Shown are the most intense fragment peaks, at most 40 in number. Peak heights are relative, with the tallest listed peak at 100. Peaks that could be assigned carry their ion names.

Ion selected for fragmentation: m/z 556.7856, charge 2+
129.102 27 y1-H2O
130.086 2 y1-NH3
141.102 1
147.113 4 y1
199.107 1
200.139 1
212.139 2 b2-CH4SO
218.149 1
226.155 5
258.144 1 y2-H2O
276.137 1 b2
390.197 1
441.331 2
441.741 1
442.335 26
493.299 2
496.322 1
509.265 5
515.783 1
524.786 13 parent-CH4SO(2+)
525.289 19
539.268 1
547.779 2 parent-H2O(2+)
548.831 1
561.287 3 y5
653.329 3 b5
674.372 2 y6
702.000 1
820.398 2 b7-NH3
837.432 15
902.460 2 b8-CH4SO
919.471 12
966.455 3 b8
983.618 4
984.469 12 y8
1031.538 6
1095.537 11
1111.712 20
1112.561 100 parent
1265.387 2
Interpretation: KM(+15.99)YLTPSEK
ID confidence: very strong
Modified residues: oxidation on M2
Chemical formula: C49H81N11O16S
Calculated mass: 1111.5583 Da
Matched intensity: 56%
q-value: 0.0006
Protein: Cytoplasmic FMR1-interacting protein 2 (CYFIP2, Q96F07)
Location: 252-260
Neutral mass: 1111.557 Da

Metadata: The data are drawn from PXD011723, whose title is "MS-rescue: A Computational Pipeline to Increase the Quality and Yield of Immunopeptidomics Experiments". The sample was obtained from Homo sapiens. Immunopeptidomics of the Jurkat T-cell leukemia line, in which HLA class I peptides were isolated after cell lysis with different detergents at concentrations above or below their critical micelle concentration. The data serve to test a computational pipeline that refines peptide-spectrum assignment using the HLA allele binding specificities of the cell line. Enzyme: none (no digestion step). The spectra were recorded on Orbitrap Fusion Lumos.